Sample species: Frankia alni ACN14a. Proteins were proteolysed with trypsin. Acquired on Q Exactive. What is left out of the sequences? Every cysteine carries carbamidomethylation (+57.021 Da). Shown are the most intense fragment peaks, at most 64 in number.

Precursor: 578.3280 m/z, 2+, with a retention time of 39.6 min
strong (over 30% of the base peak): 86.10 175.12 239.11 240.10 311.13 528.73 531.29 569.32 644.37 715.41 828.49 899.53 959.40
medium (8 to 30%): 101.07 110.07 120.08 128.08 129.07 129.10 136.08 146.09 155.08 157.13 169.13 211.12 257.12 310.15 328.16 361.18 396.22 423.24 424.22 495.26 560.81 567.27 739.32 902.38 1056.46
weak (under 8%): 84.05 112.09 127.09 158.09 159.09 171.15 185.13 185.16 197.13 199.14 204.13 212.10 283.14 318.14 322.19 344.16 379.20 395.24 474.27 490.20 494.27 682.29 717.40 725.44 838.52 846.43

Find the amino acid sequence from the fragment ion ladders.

Precursor at m/z 578.3280 and 2+, hence neutral mass 1154.641 Da.

y ions read from the C-terminal end; the starting point is water plus a proton (19.018):
y1 175.12: +156.10 = R
y(n) 361.18: +186.06 = possibly W, or A + D, or E + G
y(n) 474.27: +113.09 = L/I
y(n) 531.29: +57.02 = G
y(n) 644.37: +113.08 = L/I
y(n) 715.41: +71.04 = A
y(n) 828.49: +113.08 = L/I
y(n) 899.53: +71.04 = A
From: last y ion; to: whole peptide (MH+); difference: 256.12 = tentatively Q + Q

For the b series, read from the N-terminus and start from a proton (1.007):
b2 257.12: +256.11 = tentatively Q + Q
b3 328.16: +71.04 = A

Putting the steps together: [gap 256.11]ALALGL[gap 186.06]R. This is not a full sequence. Each L may be isoleucine.

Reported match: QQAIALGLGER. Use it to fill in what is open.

256.11: QQ, 256.117 by calculation
186.06: GE, 186.064 by calculation
Total: 1154.641 Da calculated, 1154.641 Da from the precursor.

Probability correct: 0.99
Fragment ions:
84.05: immonium E-18
86.10: immonium L/I
101.07: a1
112.09: immonium R-17
157.13: internal AI-28
158.09: y1-17
175.12: y1
185.13: internal AI
239.11: b2-18
240.10: b2-17
257.12: b2
310.15: b3-18
311.13: b3-17
328.16: b3
344.16: y3-17
361.18: y3
423.24: b4-18
424.22: b4-17
474.27: y4
494.27: b5-18
495.26: b5-17
531.29: y5
569.32: precursor-18(2+)
644.37: y6
715.41: y7
828.49: y8
899.53: y9